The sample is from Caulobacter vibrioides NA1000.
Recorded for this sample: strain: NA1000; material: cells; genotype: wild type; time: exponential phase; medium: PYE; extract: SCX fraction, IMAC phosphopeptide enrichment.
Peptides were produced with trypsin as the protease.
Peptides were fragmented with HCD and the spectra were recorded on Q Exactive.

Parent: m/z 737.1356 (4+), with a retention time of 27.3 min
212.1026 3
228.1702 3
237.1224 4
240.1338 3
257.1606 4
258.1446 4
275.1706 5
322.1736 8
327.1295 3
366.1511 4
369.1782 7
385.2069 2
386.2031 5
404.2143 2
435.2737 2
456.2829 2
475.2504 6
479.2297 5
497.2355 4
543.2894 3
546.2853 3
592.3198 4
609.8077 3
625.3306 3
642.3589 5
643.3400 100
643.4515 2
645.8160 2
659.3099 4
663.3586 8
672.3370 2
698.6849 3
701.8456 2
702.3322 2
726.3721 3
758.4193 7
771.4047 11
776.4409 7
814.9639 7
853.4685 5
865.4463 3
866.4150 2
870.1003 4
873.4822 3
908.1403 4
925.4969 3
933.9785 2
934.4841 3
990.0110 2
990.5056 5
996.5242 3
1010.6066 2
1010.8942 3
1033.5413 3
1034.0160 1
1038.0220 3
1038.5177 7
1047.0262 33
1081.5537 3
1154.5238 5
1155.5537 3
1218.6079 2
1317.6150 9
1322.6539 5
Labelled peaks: 275.17 -> y2; 404.21 -> y3; 475.25 -> y4; 546.29 -> y5; 643.34 -> y6; 322.17 -> y6^2; 853.47 -> y8; 1081.55 -> y10; 1218.61 -> y11; 609.81 -> y11^2; 758.42 -> y14^2; 814.96 -> y15^2; 228.17 -> b2; 456.28 -> b4; 642.36 -> b5; 771.40 -> b6; 386.20 -> b6^2; 1317.62 -> b11; 659.31 -> b11^2; 990.01 -> b17^2; 1047.03 -> b18^2; 257.16 -> y2-H2O; 258.14 -> y2-NH3; 625.33 -> b5-NH3; 1038.02 -> b18-H2O^2; 1038.52 -> b18-NH3^2; 212.10 -> internal-PN; 240.13 -> internal-PAA; 327.13 -> internal-PND; 366.15 -> internal-HNN; 369.18 -> internal-PAAE; 435.27 -> internal-ALLH; 497.24 -> internal-PAAEQ; 543.29 -> internal-KVEW
What it could be:
1) VKVEWEPNDGYIALLHNNPIPAAEQK | 0.80
2) VKVEWEPNDGYIALLHNNPLPAAEQK | 0.15